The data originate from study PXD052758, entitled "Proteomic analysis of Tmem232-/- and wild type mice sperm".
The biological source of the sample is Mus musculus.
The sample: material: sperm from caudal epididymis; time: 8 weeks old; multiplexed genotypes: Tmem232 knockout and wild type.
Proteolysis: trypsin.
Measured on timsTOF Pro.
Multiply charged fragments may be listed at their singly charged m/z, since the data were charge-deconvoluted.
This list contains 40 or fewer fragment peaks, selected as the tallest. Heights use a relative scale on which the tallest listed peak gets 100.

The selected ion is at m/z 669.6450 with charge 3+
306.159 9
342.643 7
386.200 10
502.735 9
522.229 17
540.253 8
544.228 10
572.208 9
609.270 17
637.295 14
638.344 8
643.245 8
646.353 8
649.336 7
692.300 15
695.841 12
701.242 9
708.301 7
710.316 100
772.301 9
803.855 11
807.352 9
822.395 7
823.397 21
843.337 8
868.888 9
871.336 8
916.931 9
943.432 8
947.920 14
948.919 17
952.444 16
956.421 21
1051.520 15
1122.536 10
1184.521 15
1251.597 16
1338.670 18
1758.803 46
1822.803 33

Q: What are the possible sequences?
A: IASEM[+15.9949]AHEAVELTSSEMR [confident, 99%]

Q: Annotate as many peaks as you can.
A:
  306.159 y2
  522.229 y4
  609.270 y5
  692.300 y6-H2O
  710.316 y6
  803.855 y14 2+
  823.397 y7
  952.444 y8
  956.421 b9
  1051.520 y9
  1122.536 y10
  1184.521 b11
  1251.597 y11
  1758.803 y16-CH4SO
  1822.803 y16